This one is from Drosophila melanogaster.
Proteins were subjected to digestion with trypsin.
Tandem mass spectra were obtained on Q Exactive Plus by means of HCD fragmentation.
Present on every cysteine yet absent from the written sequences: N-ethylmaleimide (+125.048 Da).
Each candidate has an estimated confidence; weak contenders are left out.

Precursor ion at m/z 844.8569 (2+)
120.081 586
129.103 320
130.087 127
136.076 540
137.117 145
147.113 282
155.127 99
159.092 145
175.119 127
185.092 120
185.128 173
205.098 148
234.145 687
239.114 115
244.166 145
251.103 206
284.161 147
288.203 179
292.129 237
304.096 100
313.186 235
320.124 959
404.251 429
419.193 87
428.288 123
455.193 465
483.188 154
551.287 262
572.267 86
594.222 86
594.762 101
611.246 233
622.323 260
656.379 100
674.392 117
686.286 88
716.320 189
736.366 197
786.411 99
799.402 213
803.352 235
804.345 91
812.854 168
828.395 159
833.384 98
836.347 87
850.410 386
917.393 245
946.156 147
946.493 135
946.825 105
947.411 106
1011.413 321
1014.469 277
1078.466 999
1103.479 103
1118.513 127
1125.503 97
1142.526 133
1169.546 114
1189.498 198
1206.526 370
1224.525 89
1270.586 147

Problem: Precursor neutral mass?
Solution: M = (m/z − 1.00728) × 2 = 1687.699 Da.

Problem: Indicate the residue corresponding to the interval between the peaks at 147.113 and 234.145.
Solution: The residue matching the gap of 87.032 is serine (S), residue mass 87.032.

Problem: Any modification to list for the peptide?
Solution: Yes, it bears oxidation on M10.

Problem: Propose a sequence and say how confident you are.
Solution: FGDYQCNNAM(ox)GLSK (99%)

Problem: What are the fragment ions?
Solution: y9 = 1078.466 | b3 = 320.124 | y2 = 234.145 | imm(F) = 120.081 | imm(Y) = 136.076 | a4 = 455.193 | y4 = 404.251 | y8 = 850.410 | y10 = 1206.526 | y1-H2O = 129.103 | y1 = 147.113 | y9-CH4SO = 1014.469 | y5 = 551.287 | y6 = 622.323 | a3 = 292.129 | b5 = 611.246 | y10-NH3 = 1189.498 | y7 = 736.366 | precursor-CH4SO^2+ = 812.854 | b4 = 483.188 | b2 = 205.098 | y10-CH4SO = 1142.526 | y1-NH3 = 130.087 | y10-H2O^2+ = 594.762 | y8-CH4SO = 786.411 | y8-NH3 = 833.384 | precursor-NH3^2+ = 836.347 | b5-NH3 = 594.222

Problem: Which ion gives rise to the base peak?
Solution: The peak at m/z 1078.466 is y9: the last 9 residues (CNNAMGLSK), charge 1+.